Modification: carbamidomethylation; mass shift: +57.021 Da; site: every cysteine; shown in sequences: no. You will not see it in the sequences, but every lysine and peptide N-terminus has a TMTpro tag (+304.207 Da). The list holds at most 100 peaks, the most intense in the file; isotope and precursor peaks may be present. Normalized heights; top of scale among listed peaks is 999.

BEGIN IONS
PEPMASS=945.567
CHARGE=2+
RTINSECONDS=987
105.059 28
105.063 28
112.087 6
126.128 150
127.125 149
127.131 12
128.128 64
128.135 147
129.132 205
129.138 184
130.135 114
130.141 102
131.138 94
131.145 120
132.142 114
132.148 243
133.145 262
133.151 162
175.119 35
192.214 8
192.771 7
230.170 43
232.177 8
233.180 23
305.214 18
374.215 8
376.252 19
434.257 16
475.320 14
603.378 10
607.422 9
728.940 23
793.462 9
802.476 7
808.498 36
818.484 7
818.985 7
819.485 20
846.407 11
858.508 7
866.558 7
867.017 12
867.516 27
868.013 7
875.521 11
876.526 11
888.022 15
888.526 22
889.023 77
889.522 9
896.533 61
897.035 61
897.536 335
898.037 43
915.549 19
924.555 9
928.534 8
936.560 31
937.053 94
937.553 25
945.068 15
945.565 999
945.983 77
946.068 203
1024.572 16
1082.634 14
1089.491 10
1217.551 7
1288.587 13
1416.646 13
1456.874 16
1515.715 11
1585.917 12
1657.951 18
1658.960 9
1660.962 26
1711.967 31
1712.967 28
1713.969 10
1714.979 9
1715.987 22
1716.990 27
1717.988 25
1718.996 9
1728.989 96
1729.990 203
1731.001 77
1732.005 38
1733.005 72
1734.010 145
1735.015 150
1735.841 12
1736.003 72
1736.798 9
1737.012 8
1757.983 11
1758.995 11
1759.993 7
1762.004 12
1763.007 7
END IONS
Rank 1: EKSESNKR 0.99
Modified residues: only the fixed ones | Chemical formula: C62[13C]21H143N17[15N]6O25 | Intensity explained: 62% | Bond coverage: 5 of 7 | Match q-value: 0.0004 | Protein's organism: Homo sapiens | Neutral mass: 1889.119 Da
Peaks accounted for:
112.087 immonium R-NH3
126.128 reporter ion
127.125 reporter ion
127.131 reporter ion
128.128 reporter ion
128.135 reporter ion
129.132 reporter ion
129.138 reporter ion
130.135 reporter ion
130.141 reporter ion
131.138 reporter ion
131.145 reporter ion
132.142 reporter ion
132.148 reporter ion
133.145 reporter ion
133.151 reporter ion
175.119 y1
305.214 tag ion
434.257 b1
607.422 y2
728.940 y7++
808.498 y4
858.508 b7++
866.558 b2
936.560 parent-H2O++
937.053 parent-NH3++
937.553 parent-NH3++ isotope
945.565 parent++
946.068 parent++ isotope
1024.572 y6
1082.634 b4
1456.874 y7
Further peaks fit a co-eluting peptide: AVQAQGGESQQEAQR/2 at m/z 945.98, with y3 374.215, b2 475.320, b3 603.378, b5 802.476, y7 846.407, y10 1089.491, y11 1217.551, y12 1288.587, y13 1416.646, y14 1515.715

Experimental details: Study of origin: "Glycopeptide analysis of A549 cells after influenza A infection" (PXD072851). Sample details: organism: Homo sapiens; influenza A virus; strain: A549; material: cells; fraction: F13. The proteins underwent trypsin digestion. The spectra were recorded with HCD fragmentation.